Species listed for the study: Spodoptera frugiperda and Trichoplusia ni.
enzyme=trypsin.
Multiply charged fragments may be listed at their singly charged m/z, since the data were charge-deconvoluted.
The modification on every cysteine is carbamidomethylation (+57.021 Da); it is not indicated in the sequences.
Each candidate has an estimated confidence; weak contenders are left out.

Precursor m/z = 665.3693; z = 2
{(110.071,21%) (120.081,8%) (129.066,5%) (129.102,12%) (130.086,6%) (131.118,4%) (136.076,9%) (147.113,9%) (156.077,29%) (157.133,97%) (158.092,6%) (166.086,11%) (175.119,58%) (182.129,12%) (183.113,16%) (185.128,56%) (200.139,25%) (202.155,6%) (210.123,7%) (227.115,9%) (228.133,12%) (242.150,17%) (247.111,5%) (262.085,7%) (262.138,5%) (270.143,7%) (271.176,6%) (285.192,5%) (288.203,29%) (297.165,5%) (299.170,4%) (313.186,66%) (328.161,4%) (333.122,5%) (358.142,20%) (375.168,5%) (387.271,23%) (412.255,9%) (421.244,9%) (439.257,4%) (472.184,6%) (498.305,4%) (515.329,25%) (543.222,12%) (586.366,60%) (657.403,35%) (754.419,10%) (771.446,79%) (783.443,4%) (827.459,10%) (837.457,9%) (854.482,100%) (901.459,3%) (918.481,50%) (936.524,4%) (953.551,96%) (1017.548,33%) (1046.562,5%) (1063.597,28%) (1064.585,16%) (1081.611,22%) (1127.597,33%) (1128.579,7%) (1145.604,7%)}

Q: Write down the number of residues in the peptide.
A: 12 amino acid residues.

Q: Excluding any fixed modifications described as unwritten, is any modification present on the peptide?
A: Yes. What should be reported: oxidation on M5.

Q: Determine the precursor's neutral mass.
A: Take the m/z, subtract 1.00728, multiply what remains by 2, and you get 1328.724 Da.

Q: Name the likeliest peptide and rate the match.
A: ALQVM(+15.99)NAAQVLR 99%

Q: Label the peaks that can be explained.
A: 157.133 is a2+ | 158.092 is y1-NH3+ | 175.119 is y1+ | 185.128 is b2+ | 200.139 is internal QV-CO | 228.133 is internal QV | 242.150 is internal LQ | 247.111 is internal VM(+15.99) | 262.085 is internal M(+15.99)N | 271.176 is y2-NH3+ | 285.192 is a3+ | 288.203 is y2+ | 299.170 is internal AQV | 313.186 is b3+ | 333.122 is internal M(+15.99)NA | 375.168 is internal QVM(+15.99) | 387.271 is y3+ | 412.255 is b4+ | 498.305 is y4-NH3+ | 515.329 is y4+ | 586.366 is y5+ | 657.403 is y6+ | 754.419 is y7-NH3+ | 771.446 is y7+ | 854.482 is y8-CH4SO+ | 901.459 is y8-NH3+ | 918.481 is y8+ | 953.551 is y9-CH4SO+ | 1017.548 is y9+ | 1081.611 is y10-CH4SO+ | 1128.579 is y10-NH3+ | 1145.604 is y10+